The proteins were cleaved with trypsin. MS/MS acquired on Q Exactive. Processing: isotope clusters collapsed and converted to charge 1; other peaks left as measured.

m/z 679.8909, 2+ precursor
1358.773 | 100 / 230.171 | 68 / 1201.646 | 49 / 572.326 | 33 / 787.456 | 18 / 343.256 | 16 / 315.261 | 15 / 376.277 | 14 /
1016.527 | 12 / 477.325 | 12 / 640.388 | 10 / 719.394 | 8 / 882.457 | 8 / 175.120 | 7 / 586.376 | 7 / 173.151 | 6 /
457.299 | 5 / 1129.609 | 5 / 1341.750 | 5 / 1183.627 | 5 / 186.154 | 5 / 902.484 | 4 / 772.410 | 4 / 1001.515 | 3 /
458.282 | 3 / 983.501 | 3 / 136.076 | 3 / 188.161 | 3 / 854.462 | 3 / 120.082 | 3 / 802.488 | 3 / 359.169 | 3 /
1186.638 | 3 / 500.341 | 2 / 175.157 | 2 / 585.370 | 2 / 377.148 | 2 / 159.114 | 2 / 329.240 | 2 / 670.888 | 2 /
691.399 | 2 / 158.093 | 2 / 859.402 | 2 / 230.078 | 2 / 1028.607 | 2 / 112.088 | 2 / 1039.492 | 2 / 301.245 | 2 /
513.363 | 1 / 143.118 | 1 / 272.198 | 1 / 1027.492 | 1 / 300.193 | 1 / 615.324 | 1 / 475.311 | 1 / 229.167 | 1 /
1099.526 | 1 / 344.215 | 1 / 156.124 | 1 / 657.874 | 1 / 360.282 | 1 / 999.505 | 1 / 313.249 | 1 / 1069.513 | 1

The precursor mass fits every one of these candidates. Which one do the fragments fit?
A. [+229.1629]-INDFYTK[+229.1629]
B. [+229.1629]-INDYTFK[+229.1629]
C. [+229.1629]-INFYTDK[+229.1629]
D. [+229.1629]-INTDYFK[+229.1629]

Select A ([+229.1629]-INDFYTK[+229.1629]). For the b and y ions, the match counts are 12 for A, 8 for B, 6 for C and 6 for D.

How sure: 0.99
Peak labels:
m/z 120.082: Imm-F
m/z 136.076: Imm-Y
m/z 230.171: cleaved tag
m/z 315.261: a1+
m/z 343.256: b1+
m/z 376.277: y1+
m/z 377.148: int(NDF)
m/z 457.299: b2+
m/z 477.325: y2+
m/z 572.326: b3+
m/z 640.388: y3+
m/z 670.888: prec-H2O++
m/z 691.399: a4+
m/z 719.394: b4+
m/z 787.456: y4+
m/z 854.462: a5+
m/z 882.457: b5+
m/z 902.484: y5+
m/z 983.501: b6+
m/z 999.505: y6-NH3+
m/z 1016.527: y6+
m/z 1358.773: prec+